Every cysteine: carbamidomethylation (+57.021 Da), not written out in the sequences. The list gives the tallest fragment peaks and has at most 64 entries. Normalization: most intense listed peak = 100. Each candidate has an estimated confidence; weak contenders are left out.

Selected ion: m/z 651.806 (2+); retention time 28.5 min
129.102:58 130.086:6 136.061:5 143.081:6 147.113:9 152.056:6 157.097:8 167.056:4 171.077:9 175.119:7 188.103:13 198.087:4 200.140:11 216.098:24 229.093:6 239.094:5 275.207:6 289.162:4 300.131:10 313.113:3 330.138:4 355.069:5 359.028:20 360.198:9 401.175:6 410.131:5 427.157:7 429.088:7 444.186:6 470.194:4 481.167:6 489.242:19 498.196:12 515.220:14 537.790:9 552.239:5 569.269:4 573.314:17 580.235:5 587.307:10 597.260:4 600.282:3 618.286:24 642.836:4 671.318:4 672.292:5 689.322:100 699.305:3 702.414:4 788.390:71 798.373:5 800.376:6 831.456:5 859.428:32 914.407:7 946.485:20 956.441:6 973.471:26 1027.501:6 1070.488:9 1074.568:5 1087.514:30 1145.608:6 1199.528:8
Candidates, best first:
1) NTNNAVAEEANR - 0.99
Calculated mass: 1301.5960 Da
Explained intensity: 59%
Backbone bonds with an ion: 10 of 11
Protein's organism: Segatella baroniae
Ions assigned: 689.322 = y6, 788.390 = y7, 859.428 = y8, 1087.514 = y10, 973.471 = y9, 216.098 = b2, 618.286 = y5, 489.242 = y4, 515.220 = b5, 188.103 = a2, 498.196 = b5-17, 300.131 = internal NNA, 1070.488 = y10-17, 360.198 = y3, 427.157 = b4-17, 175.119 = y1, 956.441 = y9-17, 229.093 = internal NN, 444.186 = b4, 401.175 = internal TNNA, 672.292 = y6-17, 597.260 = b6-17, 198.087 = b2-18, 671.318 = y6-18, 330.138 = b3, 289.162 = y2, 313.113 = b3-17

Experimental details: Material from Segatella baroniae B14 was analysed. Sample conditions: strain: B14; material: cells; medium: M2-B. Enzyme: trypsin. Instrument used: Q Exactive HF. Fragmentation used: HCD.